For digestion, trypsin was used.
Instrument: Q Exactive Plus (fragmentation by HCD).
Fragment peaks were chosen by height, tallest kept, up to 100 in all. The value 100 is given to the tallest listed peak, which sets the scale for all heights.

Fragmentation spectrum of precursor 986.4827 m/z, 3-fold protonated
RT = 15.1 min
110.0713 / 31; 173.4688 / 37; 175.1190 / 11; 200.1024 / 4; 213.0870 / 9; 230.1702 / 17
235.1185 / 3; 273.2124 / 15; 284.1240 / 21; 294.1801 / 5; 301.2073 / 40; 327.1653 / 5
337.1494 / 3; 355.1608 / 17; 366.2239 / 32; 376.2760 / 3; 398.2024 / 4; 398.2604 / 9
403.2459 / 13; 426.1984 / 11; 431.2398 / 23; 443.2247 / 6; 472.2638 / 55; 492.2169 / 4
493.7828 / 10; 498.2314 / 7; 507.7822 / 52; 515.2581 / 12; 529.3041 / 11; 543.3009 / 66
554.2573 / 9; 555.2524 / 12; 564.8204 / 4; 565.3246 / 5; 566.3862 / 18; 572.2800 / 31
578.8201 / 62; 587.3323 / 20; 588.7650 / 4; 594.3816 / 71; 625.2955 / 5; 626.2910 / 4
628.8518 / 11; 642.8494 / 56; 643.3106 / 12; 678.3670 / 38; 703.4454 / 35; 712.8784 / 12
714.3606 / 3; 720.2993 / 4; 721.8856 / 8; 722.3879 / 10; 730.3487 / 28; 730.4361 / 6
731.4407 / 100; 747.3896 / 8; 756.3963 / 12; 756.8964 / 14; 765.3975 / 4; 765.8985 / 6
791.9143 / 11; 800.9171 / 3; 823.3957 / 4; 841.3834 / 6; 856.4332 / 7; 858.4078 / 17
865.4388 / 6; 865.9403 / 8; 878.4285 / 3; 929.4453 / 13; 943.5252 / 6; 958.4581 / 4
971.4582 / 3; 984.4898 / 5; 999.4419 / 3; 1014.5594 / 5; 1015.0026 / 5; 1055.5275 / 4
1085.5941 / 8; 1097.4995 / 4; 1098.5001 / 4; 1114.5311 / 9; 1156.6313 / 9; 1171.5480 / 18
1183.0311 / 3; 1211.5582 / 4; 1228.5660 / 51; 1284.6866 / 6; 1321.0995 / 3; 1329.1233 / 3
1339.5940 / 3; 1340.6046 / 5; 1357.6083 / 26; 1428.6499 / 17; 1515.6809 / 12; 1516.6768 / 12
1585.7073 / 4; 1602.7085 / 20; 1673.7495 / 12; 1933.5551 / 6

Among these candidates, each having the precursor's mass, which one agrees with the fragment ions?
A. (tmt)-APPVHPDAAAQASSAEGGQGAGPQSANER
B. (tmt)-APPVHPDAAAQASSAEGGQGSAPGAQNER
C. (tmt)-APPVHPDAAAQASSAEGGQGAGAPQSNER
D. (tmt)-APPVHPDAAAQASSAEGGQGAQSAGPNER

D, sequence (tmt)-APPVHPDAAAQASSAEGGQGAQSAGPNER. How many b and y ions match? 33 for A, 32 for B, 34 for C and 37 for D.

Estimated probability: 99%
Annotation: 110.0713 [immonium H]; 175.1190 [y1]; 200.1024 [internal AQ]; 213.0870 [internal PD]; 230.1702 [cleaved tag]; 235.1185 [internal HP]; 273.2124 [a1]; 284.1240 [internal PDA]; 294.1801 [internal PPV]; 301.2073 [b1]; 355.1608 [internal PDAA]; 366.2239 [b5 2+]; 398.2604 [b2]; 426.1984 [internal PDAAA]; 431.2398 [internal PPVH]; 472.2638 [b7 2+]; 498.2314 [y4-NH3]; 507.7822 [b8 2+]; 515.2581 [y4]; 543.3009 [b9 2+]; 554.2573 [internal PDAAAQ]; 555.2524 [y5-NH3]; 566.3862 [a4]; 572.2800 [y5]; 578.8201 [b10 2+]; 594.3816 [b4]; 626.2910 [y6-NH3]; 642.8494 [b11 2+]; 643.3106 [y6]; 678.3670 [b12 2+]; 703.4454 [a5]; 712.8784 [b13-H2O 2+]; 721.8856 [b13 2+]; 722.3879 [b13 2+ M+1]; 730.3487 [y7]; 731.4407 [b5]; 756.3963 [b14-H2O 2+]; 756.8964 [b14-H2O 2+ M+1]; 765.3975 [b14 2+]; 765.8985 [b14 2+ M+1]; 791.9143 [b15-H2O 2+]; 800.9171 [b15 2+]; 841.3834 [y8-NH3]; 856.4332 [b16-H2O 2+]; 858.4078 [y8]; 865.4388 [b16 2+]; 865.9403 [b16 2+ M+1]; 929.4453 [y9]; 943.5252 [b7]; 999.4419 [y22-NH3 2+]; 1014.5594 [b8]; 1015.0026 [b20 2+]; 1085.5941 [b9]; 1097.4995 [y11-NH3]; 1098.5001 [y11-NH3 M+1]; 1114.5311 [y11]; 1156.6313 [b10]; 1171.5480 [y12]; 1228.5660 [y13]; 1284.6866 [b11]; 1329.1233 [y28 2+]; 1339.5940 [y14-H2O]; 1340.6046 [y14-H2O M+1]; 1357.6083 [y14]; 1428.6499 [y15]; 1515.6809 [y16]; 1516.6768 [y16 M+1]; 1602.7085 [y17]; 1673.7495 [y18]